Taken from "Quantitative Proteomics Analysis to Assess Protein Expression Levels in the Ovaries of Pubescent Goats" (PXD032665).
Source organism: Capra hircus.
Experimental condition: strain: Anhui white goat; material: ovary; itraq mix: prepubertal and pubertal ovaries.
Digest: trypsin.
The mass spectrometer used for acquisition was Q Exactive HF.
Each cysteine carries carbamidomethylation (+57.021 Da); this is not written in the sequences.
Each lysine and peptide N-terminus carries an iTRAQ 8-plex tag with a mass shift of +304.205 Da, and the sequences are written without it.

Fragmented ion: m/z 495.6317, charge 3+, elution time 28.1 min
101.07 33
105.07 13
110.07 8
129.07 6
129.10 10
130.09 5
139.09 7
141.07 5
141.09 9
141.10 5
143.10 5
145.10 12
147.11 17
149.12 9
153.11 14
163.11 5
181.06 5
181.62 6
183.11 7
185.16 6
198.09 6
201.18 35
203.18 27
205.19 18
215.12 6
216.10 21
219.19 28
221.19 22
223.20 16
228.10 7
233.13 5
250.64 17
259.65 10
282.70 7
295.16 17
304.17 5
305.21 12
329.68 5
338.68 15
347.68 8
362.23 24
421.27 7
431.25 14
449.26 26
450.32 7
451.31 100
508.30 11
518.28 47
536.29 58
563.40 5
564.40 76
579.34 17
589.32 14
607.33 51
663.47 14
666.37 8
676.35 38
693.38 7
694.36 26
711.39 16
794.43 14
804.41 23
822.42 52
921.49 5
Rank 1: GSSASQVLK, probability 99%
Mass error: -5.8 ppm
Intensity explained: 62%
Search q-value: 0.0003
Peak labels:
101.07 imm Q
198.09 internal SQ-H2O
216.10 internal SQ
282.70 y2²⁺
305.21 tag ion
362.23 b1
421.27 a2
431.25 b2-H2O
449.26 b2
451.31 y1
508.30 a3
518.28 b3-H2O
536.29 b3
564.40 y2
579.34 a4
589.32 b4-H2O
607.33 b4
663.47 y3
666.37 a5
676.35 b5-H2O
694.36 b5
794.43 a6
804.41 b6-H2O
822.42 b6
921.49 b7